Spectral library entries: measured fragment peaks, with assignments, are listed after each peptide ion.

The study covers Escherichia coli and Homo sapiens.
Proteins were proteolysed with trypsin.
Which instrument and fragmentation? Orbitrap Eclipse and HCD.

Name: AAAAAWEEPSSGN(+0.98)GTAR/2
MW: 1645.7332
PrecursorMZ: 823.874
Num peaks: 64
115.0867 7 a2
129.1021 4
133.0429 4
136.0756 3
143.0814 28 b2
159.0914 21 Imm-W
169.0972 13
175.1185 17 y1
187.0863 3
214.1184 51 b3
214.1283 4
230.1287 4 int(AW-CO)
240.1339 15
246.1558 4 y2
257.1600 16 a4
258.1236 8 int(AW)
284.1387 3
285.1554 52 b4
299.1022 3
311.1711 17
313.1500 3
316.1287 9 int(WE)
328.1973 13 a5
329.1601 6 int(AAW)
340.1670 4
343.1598 3
356.1922 22 b5
387.1655 4 int(AWE)
387.1978 3 y4-NH3
396.1866 3
400.1975 5 int(AAAW)
404.2247 79 y4
404.2512 4
414.1989 4
426.2126 7
443.2398 3
445.1720 6 int(WEE)
471.2346 5
473.2465 3
484.2182 4
497.2494 6
501.2422 8 y5-H2O
502.2246 5 y5-NH3
516.2074 3 int(AWEE)
519.2531 8 y5
542.2716 7 b6
576.2737 5 y6
600.2758 5
663.3041 4 y7
671.3140 10 b7
750.3398 6 y8
770.3907 13
829.3788 6 y9-H2O
847.3894 100 y9
847.4747 3
958.4210 12 y10-H2O
976.4327 28 y10
997.5138 3
1087.4640 12 y11-H2O
1105.4730 32 y11
1158.5598 3
1291.5538 36 y12
1362.5920 13 y13
1683.8566 3
How sure: confident